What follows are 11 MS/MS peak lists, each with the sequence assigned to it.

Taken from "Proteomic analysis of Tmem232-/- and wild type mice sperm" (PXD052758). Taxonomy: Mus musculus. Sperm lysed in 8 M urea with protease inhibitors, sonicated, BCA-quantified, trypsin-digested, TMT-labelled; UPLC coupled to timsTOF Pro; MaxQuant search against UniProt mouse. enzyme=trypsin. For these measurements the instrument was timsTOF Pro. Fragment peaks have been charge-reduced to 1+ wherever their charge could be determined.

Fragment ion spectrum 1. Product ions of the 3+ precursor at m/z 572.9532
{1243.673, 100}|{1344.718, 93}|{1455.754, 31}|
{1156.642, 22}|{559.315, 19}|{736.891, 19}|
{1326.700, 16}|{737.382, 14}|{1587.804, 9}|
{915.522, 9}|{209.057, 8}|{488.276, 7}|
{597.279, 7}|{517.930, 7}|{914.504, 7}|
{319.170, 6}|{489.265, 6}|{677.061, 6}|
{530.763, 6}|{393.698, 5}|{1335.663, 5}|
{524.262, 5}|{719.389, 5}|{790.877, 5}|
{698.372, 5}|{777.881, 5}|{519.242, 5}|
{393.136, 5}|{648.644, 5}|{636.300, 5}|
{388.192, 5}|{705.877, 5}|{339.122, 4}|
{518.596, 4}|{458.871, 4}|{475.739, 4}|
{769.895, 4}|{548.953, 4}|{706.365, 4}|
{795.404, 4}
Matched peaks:
488.276: y4
559.315: y5 +A
1156.642: y11
1243.673: y12 +S
1344.718: y13 +T
736.891: y14(2+) +Q
1587.804: y15 +D
1326.700: y13-H2O
1455.754: y14-NH3
Ranked matches:
- EDQTSSRPGSLAALER (strong, 90%)

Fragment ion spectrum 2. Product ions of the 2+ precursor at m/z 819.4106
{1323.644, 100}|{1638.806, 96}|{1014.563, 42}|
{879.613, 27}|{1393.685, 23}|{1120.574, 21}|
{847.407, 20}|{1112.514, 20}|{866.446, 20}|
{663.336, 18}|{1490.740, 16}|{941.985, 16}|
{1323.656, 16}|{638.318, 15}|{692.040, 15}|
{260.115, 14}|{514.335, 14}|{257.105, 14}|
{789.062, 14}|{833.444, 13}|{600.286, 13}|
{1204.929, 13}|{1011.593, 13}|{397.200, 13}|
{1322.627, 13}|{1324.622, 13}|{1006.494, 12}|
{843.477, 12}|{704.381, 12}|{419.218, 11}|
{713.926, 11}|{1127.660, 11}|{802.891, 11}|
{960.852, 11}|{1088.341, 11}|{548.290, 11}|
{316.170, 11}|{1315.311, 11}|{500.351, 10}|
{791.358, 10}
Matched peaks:
866.446: y7
1112.514: y9 +DM
1393.685: y12 +APL
1490.740: y13 +P
316.170: b3 +FPA
Ranked matches:
- FPAPLDMSTWTIMK (strong, 90%)

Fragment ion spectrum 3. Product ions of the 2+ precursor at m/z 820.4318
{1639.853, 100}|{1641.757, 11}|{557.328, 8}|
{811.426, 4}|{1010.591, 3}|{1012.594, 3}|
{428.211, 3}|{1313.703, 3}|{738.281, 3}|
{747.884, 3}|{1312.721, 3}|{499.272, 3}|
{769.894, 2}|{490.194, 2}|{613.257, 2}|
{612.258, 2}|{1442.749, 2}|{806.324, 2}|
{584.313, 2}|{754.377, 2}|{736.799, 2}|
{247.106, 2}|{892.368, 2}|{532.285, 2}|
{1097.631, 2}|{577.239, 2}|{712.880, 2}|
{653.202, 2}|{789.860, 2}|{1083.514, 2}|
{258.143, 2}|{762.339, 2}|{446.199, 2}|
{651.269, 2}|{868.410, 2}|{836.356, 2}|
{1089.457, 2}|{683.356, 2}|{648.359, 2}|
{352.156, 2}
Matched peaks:
557.328: y5
1010.591: y9
1097.631: y10 +S
1312.721: y12 +QS
769.894: y14(2+) +PE
1083.514: b10
258.143: y2-H2O
584.313: y11-NH3(2+)
712.880: y13-NH3(2+)
612.258: b6-H2O
613.257: b6-NH3
811.426: precursor-H2O(2+)
1639.853: precursor
Ranked matches:
- TPEQSSPDKLPALEK (strong, 90%)

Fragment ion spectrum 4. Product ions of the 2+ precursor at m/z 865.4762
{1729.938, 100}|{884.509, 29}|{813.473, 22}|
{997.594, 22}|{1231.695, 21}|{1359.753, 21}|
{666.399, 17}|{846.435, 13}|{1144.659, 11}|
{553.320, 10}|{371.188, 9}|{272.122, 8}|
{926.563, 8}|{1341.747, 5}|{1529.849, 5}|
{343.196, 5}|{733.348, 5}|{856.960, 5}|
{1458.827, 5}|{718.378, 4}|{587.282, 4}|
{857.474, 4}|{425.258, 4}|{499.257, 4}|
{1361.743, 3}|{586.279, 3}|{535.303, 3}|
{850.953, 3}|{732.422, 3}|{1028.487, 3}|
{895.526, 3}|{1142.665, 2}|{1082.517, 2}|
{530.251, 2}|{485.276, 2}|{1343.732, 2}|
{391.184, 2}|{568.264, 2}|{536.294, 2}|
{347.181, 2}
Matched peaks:
425.258: y3 +HLR
553.320: y4 +Q
666.399: y5 +I
813.473: y6 +F
884.509: y7 +A
997.594: y8 +L
1144.659: y9 +F
1231.695: y10 +S
1359.753: y11 +Q
1458.827: y12 +V
1529.849: y13 +A
272.122: b3 +AEA
371.188: b4 +V
499.257: b5 +Q
586.279: b6 +S
733.348: b7 +F
846.435: b8 +L
536.294: y4-NH3
1341.747: y11-H2O
568.264: b6-H2O
343.196: a4
856.960: precursor-NH3(2+)
1729.938: precursor
Ranked matches:
- AEAVQSFLAFIQHLR (very strong, 99%)

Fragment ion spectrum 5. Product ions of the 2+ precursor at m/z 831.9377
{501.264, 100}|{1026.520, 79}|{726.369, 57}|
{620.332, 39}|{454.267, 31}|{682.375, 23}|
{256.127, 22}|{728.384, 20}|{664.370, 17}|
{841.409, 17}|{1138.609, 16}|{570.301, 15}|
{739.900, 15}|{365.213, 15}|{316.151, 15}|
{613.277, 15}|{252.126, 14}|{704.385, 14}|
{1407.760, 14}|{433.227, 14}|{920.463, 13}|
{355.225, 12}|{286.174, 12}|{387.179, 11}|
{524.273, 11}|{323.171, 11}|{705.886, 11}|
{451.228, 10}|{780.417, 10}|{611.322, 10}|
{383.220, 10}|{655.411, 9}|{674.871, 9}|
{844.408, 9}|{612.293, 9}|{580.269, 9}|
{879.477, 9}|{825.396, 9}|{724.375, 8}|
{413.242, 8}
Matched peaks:
501.264: y4
726.369: y6 +PQ
841.409: y7 +D
1138.609: y10 +LAL
620.332: y11(2+) +T
1407.760: y13 +PA
704.385: y13(2+)
739.900: y14(2+) +A
256.127: b3 +[Acetyl]-AAA
611.322: y5-H2O
612.293: y5-NH3
286.174: int ATL
323.171: int PQP
413.242: int LALD
451.228: int PQPQ
454.267: int PATLA
580.269: int PQPQE
Ranked matches:
- [Acetyl]-AAAPATLALDPQPQEK (strong, 90%)

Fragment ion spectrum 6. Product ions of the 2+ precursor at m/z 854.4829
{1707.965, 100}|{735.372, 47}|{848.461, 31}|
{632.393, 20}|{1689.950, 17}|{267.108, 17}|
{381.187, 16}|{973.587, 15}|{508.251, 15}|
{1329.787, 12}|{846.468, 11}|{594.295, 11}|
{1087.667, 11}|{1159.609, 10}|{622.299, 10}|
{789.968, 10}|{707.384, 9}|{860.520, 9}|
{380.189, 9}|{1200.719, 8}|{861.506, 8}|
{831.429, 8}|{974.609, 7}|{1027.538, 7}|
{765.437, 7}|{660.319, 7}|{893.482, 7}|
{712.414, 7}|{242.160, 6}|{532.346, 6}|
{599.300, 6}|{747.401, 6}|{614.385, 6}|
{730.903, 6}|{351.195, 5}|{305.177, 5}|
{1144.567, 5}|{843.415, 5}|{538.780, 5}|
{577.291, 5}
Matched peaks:
305.177: y3 +GTK
632.393: y6 +TLL
860.520: y8 +LD
973.587: y9 +L
1200.719: y11 +NL
789.968: y14(2+) +HLQ
267.108: b2 +[Acetyl]-SH
380.189: b3 +L
508.251: b4 +Q
622.299: b5 +N
735.372: b6 +L
848.461: b7 +L
538.780: b9(2+) +LD
730.903: b13(2+)
614.385: y6-H2O
831.429: b7-NH3
1159.609: b10-H2O
594.295: a5
707.384: a6
1707.965: precursor
Ranked matches:
- [Acetyl]-SHLQNLLLDTLLGTK (very strong, 99%)

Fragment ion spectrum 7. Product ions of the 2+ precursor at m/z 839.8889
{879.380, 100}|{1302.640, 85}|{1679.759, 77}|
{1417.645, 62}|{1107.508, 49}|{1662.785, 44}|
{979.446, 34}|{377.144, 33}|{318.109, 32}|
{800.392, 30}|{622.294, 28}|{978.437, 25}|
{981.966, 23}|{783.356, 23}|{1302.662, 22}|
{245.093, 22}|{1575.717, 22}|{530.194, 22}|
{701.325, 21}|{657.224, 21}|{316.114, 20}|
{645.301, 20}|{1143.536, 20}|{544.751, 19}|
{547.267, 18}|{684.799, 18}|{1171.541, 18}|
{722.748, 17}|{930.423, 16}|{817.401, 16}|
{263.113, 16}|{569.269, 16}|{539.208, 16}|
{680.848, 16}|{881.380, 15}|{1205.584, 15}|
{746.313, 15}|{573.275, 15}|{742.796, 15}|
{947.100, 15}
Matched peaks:
622.294: y5
879.380: y7 +EQ
978.437: y8 +V
1205.584: y10 +VQ
1302.640: y11 +P
1417.645: y12 +D
377.144: b3 +NFD
573.275: b5 +PV
701.325: b6 +Q
800.392: b7 +V
544.751: y9-H2O(2+)
245.093: b2-NH3
783.356: b7-NH3
Ranked matches:
- NFDPVQVEQEMQSK (very strong, 99%)

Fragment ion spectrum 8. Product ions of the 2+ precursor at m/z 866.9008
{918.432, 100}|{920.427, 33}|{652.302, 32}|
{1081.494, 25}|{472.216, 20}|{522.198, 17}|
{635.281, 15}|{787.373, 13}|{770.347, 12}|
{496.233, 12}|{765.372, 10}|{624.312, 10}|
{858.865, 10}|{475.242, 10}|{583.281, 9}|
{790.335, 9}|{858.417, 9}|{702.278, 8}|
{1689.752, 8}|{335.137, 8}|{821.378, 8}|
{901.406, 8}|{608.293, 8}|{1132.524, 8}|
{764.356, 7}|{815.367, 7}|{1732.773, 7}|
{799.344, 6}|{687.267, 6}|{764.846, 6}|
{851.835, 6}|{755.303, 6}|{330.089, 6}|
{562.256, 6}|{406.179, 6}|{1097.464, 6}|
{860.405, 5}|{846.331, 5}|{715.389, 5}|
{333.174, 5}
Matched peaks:
333.174: y3 +GEK
496.233: y4 +Y
764.356: y7 +PGN
821.378: y8 +G
918.432: y9 +P
1081.494: y10 +Y
764.846: y14(2+)
652.302: b6
815.367: b7 +Y
901.406: y9-NH3
472.216: b5-NH3
635.281: b6-NH3
624.312: a6
787.373: a7
1732.773: precursor
Ranked matches:
- GFIGNYYPGPGNYGEK (strong, 90%)

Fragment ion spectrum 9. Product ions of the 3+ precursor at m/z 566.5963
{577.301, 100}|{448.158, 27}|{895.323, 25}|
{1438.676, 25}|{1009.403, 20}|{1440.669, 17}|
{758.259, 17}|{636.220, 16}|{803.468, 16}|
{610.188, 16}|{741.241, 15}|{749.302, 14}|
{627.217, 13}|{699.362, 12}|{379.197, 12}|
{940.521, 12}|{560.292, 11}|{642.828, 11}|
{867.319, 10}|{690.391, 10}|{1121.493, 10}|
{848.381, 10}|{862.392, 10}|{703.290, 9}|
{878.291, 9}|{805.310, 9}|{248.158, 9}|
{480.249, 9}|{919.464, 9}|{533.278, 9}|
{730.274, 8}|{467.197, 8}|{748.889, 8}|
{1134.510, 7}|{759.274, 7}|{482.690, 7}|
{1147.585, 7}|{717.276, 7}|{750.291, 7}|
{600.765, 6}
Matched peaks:
248.158: y2 +TK
379.197: y3 +M
480.249: y4 +T
577.301: y5 +P
690.391: y6 +I
803.468: y7 +L
940.521: y8 +H
1438.676: y12
627.217: b5
758.259: b6 +M
895.323: b7 +H
448.158: b7(2+)
1121.493: b9 +LI
600.765: b10-H2O(2+)
867.319: a7
Ranked matches:
- C[Carbamidomethyl]VDDHMHLIPTMTK (very strong, 99%)

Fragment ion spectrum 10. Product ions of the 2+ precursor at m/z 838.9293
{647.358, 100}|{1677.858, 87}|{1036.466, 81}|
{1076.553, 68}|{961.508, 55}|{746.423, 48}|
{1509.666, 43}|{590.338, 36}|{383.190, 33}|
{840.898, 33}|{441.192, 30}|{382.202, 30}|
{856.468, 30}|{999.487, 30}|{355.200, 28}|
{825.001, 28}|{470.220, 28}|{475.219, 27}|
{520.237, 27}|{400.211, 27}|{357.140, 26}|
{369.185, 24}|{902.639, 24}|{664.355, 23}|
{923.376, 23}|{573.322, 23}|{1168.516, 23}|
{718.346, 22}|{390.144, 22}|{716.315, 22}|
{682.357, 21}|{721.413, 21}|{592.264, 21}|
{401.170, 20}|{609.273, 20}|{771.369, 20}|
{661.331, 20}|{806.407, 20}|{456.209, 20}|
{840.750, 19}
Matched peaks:
590.338: y5
647.358: y6 +G
746.423: y7 +V
961.508: y9 +SQ
1076.553: y10 +D
383.190: b4-H2O
470.220: b5-H2O
Ranked matches:
- LEGTSLDSQVGGLIC[Carbamidomethyl]K (strong, 90%)

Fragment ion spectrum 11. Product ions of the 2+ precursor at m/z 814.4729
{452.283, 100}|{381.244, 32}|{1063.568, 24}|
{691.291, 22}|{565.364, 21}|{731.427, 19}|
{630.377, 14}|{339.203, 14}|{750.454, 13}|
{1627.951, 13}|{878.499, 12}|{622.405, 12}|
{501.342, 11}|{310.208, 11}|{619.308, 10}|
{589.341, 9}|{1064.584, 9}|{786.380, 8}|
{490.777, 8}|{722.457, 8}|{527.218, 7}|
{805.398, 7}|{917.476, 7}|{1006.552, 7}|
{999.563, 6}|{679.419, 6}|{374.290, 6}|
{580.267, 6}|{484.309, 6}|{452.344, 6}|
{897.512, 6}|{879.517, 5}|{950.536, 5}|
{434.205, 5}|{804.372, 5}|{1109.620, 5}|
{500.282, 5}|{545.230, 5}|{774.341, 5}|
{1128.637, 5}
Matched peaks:
679.419: y5
310.208: b3 +VLP
750.454: b7
878.499: b8 +Q
1627.951: precursor
Ranked matches:
- VLPLTPEQALKQYK (strong, 90%)